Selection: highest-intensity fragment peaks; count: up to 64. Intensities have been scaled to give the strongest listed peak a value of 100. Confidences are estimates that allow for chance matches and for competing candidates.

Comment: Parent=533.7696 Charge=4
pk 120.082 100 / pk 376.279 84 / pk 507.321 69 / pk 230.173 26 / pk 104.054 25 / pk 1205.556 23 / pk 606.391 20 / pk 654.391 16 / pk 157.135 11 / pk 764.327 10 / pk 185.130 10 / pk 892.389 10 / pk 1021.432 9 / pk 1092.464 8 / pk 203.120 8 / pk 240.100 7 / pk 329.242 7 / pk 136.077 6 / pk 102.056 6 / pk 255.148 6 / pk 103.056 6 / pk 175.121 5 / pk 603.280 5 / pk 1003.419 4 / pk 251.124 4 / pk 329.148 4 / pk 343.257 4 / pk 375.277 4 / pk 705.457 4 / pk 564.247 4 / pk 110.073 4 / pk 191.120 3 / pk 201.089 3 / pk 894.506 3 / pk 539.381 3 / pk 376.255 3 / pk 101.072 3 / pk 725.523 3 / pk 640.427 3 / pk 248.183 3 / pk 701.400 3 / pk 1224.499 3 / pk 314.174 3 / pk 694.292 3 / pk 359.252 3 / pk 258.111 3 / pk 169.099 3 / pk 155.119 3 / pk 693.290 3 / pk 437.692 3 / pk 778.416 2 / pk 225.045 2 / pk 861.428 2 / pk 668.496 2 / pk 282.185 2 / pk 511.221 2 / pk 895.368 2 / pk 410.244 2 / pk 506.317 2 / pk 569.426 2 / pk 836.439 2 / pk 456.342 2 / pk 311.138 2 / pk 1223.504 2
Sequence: LAEQAERYEDMAAFMK[TMT6plex]
Posterior probability: 90%
PTMs: a TMT 6/10/11-plex tag on K16
Monoisotopic mass: 2131.0281 Da
Explained intensity: 69%
Bonds covered: 6 of 15
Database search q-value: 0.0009
From protein: 14-3-3 protein sigma (Sfn, O70456)
Position in protein: 12-27
Neutral mass: 2131.049 Da
Marked peaks:
pk 120.082 100 imm(F) / pk 376.279 84 y1 / pk 507.321 69 y2 / pk 230.173 26 cleaved tag / pk 104.054 25 imm(M) / pk 1205.556 23 b10 / pk 606.391 20 ? / pk 654.391 16 y3 / pk 157.135 11 a2 / pk 764.327 10 ? / pk 185.130 10 b2 / pk 892.389 10 ? / pk 1021.432 9 ? / pk 1092.464 8 ? / pk 203.120 8 ? / pk 240.100 7 EQ-H2O internal / pk 329.242 7 ? / pk 136.077 6 imm(Y) / pk 102.056 6 imm(E) / pk 255.148 6 ? / pk 103.056 6 ? / pk 175.121 5 ? / pk 603.280 5 b10^2+ / pk 1003.419 4 ? / pk 251.124 4 ? / pk 329.148 4 AEQ internal / pk 343.257 4 ? / pk 375.277 4 ? / pk 705.457 4 ? / pk 564.247 4 RYED internal / pk 110.073 4 ? / pk 191.120 3 ? / pk 201.089 3 AE internal / pk 894.506 3 ? / pk 539.381 3 ? / pk 376.255 3 ? / pk 101.072 3 imm(Q) / pk 725.523 3 ? / pk 640.427 3 ? / pk 248.183 3 ? / pk 701.400 3 ? / pk 1224.499 3 ? / pk 314.174 3 b3 / pk 694.292 3 ? / pk 359.252 3 y1-NH3 / pk 258.111 3 EQ internal / pk 169.099 3 ? / pk 155.119 3 ? / pk 693.290 3 ? / pk 437.692 3 ? / pk 778.416 2 ? / pk 225.045 2 ? / pk 861.428 2 ? / pk 668.496 2 ? / pk 282.185 2 ? / pk 511.221 2 ? / pk 895.368 2 ? / pk 410.244 2 ? / pk 506.317 2 ? / pk 569.426 2 ? / pk 836.439 2 ? / pk 456.342 2 ? / pk 311.138 2 AEQ-H2O internal / pk 1223.504 2 ?

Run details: Sample details: organism: Mus musculus; material: skin; treatment: vehicle (propylene glycol, ethanol, water); time: 1 week; fraction: 4. Digested with trypsin. Data were collected with HCD fragmentation on Q Exactive.